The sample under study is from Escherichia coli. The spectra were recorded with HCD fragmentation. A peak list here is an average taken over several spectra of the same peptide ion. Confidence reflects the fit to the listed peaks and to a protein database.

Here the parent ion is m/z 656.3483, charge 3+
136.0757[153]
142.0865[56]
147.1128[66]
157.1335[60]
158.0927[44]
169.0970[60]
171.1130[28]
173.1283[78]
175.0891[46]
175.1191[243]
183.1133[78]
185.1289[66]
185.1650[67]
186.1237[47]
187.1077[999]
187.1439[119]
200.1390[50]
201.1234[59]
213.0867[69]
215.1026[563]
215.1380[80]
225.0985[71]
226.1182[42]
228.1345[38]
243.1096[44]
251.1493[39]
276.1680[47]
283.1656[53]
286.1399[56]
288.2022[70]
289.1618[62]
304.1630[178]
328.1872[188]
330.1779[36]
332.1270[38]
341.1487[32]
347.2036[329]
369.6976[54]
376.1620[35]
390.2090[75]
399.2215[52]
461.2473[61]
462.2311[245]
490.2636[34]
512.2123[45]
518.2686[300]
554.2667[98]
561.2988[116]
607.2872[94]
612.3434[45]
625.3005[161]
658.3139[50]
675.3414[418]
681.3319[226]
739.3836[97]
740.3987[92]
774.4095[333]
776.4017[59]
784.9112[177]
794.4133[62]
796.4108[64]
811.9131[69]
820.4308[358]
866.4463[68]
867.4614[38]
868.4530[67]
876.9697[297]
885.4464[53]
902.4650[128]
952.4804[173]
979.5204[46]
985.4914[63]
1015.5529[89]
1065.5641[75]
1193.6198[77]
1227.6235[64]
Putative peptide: DVLAGRQPDIQVNVDATR
Match confidence: 99%
Modified residues: none
Taxon: Escherichia coli
Order taken from the database: D1-V2, G5-R6, P8-D9
What each peak is: internal LA-CO at 157.13, y1-NH3+ at 158.09, y1+ at 175.12, internal LA at 185.13, a2+ at 187.11, internal QV-CO at 200.14, internal PD at 213.09, b2+ at 215.10, internal QP at 226.12, internal QV at 228.13, y2+ at 276.17, internal VDA at 286.14, b3+ at 328.19, y3-NH3+ at 330.18, internal QPD at 341.15, y3+ at 347.20, b4+ at 399.22, y4+ at 462.23, y5+ at 561.30, b6+ at 612.34, y6-NH3+ at 658.31, y6+ at 675.34, b7+ at 740.40, y7+ at 774.41, y14-NH3++ at 776.40, y14++ at 784.91, y15-NH3++ at 811.91, y15++ at 820.43, y16-NH3++ at 868.45, y16++ at 876.97, y8-NH3+ at 885.45, y8+ at 902.47, b9+ at 952.48, y9+ at 1015.55, b10+ at 1065.56, b11+ at 1193.62, y11+ at 1227.62